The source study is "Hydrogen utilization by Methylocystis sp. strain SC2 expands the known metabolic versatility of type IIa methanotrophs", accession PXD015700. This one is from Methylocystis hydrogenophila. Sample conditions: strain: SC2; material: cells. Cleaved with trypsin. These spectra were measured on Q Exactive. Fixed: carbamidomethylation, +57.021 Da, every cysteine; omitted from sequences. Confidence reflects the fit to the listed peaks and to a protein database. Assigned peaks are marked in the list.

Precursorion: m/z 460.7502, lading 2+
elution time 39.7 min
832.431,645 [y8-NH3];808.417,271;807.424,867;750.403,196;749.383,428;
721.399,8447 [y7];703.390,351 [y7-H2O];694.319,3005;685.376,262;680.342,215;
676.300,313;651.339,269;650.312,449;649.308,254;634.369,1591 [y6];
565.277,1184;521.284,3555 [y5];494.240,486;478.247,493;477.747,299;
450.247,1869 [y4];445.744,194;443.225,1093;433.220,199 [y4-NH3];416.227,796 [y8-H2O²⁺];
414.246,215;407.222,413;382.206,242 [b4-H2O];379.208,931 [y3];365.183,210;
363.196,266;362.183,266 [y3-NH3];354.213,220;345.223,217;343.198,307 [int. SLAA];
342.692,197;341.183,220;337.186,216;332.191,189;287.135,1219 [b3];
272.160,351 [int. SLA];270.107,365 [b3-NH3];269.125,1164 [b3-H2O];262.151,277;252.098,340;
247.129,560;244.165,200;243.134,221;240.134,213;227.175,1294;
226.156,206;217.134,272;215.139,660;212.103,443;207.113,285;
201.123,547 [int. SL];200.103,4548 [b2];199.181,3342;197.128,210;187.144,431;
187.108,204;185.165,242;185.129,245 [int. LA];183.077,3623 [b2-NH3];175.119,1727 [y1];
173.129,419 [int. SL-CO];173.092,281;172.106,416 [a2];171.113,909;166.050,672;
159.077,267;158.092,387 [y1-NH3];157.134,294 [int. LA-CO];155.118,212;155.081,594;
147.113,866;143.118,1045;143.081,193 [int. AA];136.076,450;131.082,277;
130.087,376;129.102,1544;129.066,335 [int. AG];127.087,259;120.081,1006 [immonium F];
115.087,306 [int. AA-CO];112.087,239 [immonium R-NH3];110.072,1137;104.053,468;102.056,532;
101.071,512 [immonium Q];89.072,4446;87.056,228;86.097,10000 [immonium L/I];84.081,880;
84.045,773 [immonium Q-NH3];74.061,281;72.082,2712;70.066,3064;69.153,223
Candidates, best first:
1. AQSLAAGFR - secure, 99%
Modified residues: none; Calculated monoisotopic mass: 919.4876 Da; Precursor error: -1.9 ppm; Matched intensity: 52%; Cleavages seen: 6 of 8; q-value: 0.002; Precursor neutral mass: 919.486 Da; Stretches of unproven order: A1-Q2, G7-F8